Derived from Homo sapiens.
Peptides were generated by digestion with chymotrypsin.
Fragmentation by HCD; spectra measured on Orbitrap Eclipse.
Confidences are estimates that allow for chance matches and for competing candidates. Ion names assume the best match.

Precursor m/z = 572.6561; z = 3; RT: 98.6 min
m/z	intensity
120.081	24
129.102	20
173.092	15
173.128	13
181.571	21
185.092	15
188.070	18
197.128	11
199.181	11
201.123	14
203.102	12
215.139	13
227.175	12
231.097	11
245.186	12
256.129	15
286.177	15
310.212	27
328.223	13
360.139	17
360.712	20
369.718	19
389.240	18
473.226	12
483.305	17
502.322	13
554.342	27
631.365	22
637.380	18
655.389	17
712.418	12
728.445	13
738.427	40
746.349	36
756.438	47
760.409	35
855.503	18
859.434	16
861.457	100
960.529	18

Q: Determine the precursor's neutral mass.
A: A neutral mass of 1714.946 Da follows from (m/z − 1.00728) × 3.

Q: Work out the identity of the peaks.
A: 389.240 y3 +LEK, 502.322 y4 +I, 631.365 y5 +E, 760.409 y6 +E, 861.457 y7 +T, 960.529 y8 +V, 483.305 b4, 554.342 b5 +A, 655.389 b6 +T, 756.438 b7 +T, 855.503 b8 +V, 129.102 y1-H2O, 120.081 b2-NH3²⁺, 637.380 b6-H2O, 738.427 b7-H2O, 369.718 b7-H2O²⁺, 728.445 a7, 173.092 int. AT, 173.128 int. TV-CO, 185.092 int. TT-H2O, 199.181 int. IL-CO, 201.123 int. TV, 203.102 int. TT, 227.175 int. IL, 231.097 int. TE, 286.177 int. LAT, 360.139 int. TEE, 473.226 int. TEEI

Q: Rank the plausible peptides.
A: VRNLATTVTEEILEK (prob. 99%)

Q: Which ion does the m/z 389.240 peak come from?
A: m/z: 389.240 | Ion: y3 | Description: the last 3 residues (LEK), charge 1+

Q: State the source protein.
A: Heterogeneous nuclear ribonucleoprotein R (HNRNPR, O43390), residues 345 to 359.

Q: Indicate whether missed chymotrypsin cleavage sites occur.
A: Yes, 2: after L4 and L13.